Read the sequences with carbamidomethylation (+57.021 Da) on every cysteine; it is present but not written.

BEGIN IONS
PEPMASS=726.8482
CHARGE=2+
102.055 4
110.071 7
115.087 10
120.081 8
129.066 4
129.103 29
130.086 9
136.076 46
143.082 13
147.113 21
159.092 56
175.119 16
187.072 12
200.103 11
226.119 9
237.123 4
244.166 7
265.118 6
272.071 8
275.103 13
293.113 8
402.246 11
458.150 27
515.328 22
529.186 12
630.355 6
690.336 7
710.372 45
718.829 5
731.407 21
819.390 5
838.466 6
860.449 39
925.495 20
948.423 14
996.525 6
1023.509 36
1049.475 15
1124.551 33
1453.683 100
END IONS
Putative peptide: AAGETYETDIGVAR - 99%
Modifications: none | Formula: C61H97N17O24 | Precursor mass error: -5.1 ppm | Matched intensity: 36% | Bond coverage: 10 of 13 | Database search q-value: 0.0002 | Protein match: RanBP2-type domain-containing protein (36E18.35, Q586P0)
Fragment assignments: 102.055 = imm(E), 115.087 = a2, 136.076 = imm(Y), 143.082 = b2, 175.119 = y1, 200.103 = b3, 402.246 = y4, 515.328 = y5, 630.355 = y6, 731.407 = y7, 860.449 = y8, 1023.509 = y9, 1124.551 = y10

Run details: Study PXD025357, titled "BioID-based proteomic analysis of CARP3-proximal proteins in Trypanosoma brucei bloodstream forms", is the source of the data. Organism(s): Trypanosoma brucei. Sample details: material: cells; time: bloodstream form. Enzyme: trypsin. Recorded on Q Exactive. Note that fragments of known charge are reported as if singly charged.